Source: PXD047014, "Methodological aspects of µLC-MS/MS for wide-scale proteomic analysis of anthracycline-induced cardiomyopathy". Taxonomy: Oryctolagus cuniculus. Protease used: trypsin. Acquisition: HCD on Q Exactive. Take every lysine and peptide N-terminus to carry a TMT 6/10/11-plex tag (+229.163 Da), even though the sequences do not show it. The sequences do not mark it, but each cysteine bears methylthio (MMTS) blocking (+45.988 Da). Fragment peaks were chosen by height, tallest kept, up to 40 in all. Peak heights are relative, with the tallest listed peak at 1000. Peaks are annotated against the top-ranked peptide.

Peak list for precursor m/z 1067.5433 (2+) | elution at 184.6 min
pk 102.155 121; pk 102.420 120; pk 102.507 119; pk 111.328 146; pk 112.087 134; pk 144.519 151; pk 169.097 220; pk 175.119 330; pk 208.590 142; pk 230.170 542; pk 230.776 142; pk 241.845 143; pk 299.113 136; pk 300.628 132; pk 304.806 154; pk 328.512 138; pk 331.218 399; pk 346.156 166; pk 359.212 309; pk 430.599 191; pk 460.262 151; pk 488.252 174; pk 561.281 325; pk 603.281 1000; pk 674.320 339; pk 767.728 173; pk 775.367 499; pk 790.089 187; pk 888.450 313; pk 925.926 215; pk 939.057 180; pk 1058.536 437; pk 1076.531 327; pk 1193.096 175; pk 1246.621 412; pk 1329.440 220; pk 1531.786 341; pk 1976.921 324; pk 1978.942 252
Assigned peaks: {"175.119": "y1", "561.281": "y5", "1246.621": "y12", "1531.786": "y15", "359.212": "b1", "488.252": "b2", "603.281": "b3", "674.320": "b4", "775.367": "b5", "888.450": "b6", "1076.531": "b8", "346.156": "y3-NH3", "331.218": "a1", "460.262": "a2", "169.097": "int. PA", "112.087": "immonium R-NH3", "230.170": "intact tag"}
Putative peptide: EEDATLSTPAVVMPTMGR
Confidence: 99%
Elemental formula: C87[13C]4H153N22[15N]O31S2; Explained intensity: 60%; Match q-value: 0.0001; Protein's organism: Oryctolagus cuniculus; Precursor neutral mass: 2133.072 Da